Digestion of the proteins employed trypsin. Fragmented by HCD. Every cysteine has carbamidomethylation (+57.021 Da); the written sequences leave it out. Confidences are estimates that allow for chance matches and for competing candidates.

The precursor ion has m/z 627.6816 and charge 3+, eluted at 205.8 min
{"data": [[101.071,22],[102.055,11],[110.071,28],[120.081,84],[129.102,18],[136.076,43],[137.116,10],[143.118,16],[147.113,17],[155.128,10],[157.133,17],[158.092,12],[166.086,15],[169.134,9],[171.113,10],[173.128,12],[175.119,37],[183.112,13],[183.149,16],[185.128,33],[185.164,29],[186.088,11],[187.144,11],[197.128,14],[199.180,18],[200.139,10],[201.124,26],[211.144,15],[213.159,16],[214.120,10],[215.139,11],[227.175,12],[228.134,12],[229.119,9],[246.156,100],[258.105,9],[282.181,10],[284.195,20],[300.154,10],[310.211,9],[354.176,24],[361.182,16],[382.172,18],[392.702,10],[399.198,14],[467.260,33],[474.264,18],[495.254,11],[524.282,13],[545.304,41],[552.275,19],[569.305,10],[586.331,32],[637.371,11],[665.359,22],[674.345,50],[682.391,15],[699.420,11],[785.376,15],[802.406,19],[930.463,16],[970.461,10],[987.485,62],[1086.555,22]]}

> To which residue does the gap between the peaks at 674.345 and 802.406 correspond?
Observed 128.061, residue mass 128.059, matched to glutamine (Q).

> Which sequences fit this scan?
{"GGGNLLGIIVGGAQEALDAR": "99%"}

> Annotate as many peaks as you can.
[(101.07, "imm Q"), (102.06, "imm E"), (143.12, "internal LG-CO"), (157.13, "internal AL-CO"), (158.09, "y1-NH3"), (171.11, "internal LG"), (175.12, "y1"), (185.13, "internal AL"), (185.16, "internal IV-CO"), (186.09, "internal GGA"), (199.18, "internal LL-CO"), (200.14, "internal NL-CO"), (201.12, "internal LD-CO"), (213.16, "internal IV"), (214.12, "internal VGG"), (227.18, "internal LL"), (228.13, "internal NL"), (229.12, "internal LD"), (246.16, "y2"), (284.20, "internal LLG"), (300.15, "internal ALD"), (361.18, "y3"), (382.17, "b5-NH3"), (392.70, "y7-H2O^2+"), (399.20, "b5"), (474.26, "y4"), (495.25, "b6-NH3"), (545.30, "y5"), (552.28, "b7-NH3"), (569.31, "b7"), (665.36, "b8-NH3"), (674.35, "y6"), (682.39, "b8"), (785.38, "y7-NH3"), (802.41, "y7"), (930.46, "y9"), (970.46, "y10-NH3"), (987.49, "y10"), (1086.56, "y11")]